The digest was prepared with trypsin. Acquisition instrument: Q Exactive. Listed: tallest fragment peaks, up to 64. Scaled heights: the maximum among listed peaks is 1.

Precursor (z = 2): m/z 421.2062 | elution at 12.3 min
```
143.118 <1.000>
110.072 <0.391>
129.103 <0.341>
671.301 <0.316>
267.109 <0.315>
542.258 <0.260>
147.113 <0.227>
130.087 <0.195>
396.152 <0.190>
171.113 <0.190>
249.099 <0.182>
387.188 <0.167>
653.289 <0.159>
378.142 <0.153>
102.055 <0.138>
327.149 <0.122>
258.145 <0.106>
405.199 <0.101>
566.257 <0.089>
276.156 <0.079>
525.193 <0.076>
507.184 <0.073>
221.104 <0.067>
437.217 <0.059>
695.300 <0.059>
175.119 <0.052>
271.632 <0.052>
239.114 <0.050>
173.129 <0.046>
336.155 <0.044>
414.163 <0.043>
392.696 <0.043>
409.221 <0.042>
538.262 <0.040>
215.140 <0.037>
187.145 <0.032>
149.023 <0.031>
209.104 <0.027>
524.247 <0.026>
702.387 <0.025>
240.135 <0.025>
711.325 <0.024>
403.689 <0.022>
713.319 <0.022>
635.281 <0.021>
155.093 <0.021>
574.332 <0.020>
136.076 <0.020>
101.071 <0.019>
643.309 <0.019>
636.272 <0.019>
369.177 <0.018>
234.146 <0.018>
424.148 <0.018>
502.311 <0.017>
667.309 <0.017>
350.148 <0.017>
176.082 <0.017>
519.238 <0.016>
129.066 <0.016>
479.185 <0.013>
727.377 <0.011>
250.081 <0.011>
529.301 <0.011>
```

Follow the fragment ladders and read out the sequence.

Precursor at m/z 421.2062 and 2+, hence neutral mass 840.398 Da.

y series, C-terminal residue first, counted from water plus a proton (19.018):
y1 147.113: +128.095 = K
y2 276.156: +129.043 = E
y3 405.199: +129.043 = E
y4 542.258: +137.059 = H
y5 671.301: +129.043 = E
Delta (MH+ - last y): 170.10 = a gap (could be A + V, or G + L/I, in either order)

b ions, from the N-terminus, starting at a proton (1.007):
b2 171.113: +170.106 = a gap (could be A + V, or G + L/I, in either order)
b4 437.217: +266.104 = a gap (could be E + H, in either order)
b5 566.257: +129.040 = E
b6 695.300: +129.043 = E
From the last b ion to the whole peptide (MH+ - H2O): 128.09 = K

Result: [170.106]EHEEK, incomplete where a mass is shown.

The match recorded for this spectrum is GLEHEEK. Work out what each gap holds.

170.106 = GL (calculated 170.106)
Calculated mass 840.398 Da; observed 840.398 Da.

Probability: 99%
Marked peaks:
m/z 102.055: immonium E
m/z 110.072: immonium H
m/z 129.103: y1-H2O
m/z 130.087: y1-NH3
m/z 143.118: a2
m/z 147.113: y1
m/z 171.113: b2
m/z 239.114: int. EH-CO
m/z 249.099: int. EH-H2O
m/z 258.145: y2-H2O
m/z 267.109: int. EH
m/z 271.632: y4^2
m/z 276.156: y2
m/z 327.149: y5-H2O^2
m/z 336.155: y5^2
m/z 378.142: int. EHE-H2O
m/z 387.188: y3-H2O
m/z 392.696: y6^2
m/z 396.152: int. EHE
m/z 405.199: y3
m/z 409.221: a4
m/z 437.217: b4
m/z 524.247: y4-H2O
m/z 525.193: int. EHEE
m/z 538.262: a5
m/z 542.258: y4
m/z 566.257: b5
m/z 653.289: y5-H2O
m/z 667.309: a6
m/z 671.301: y5
m/z 695.300: b6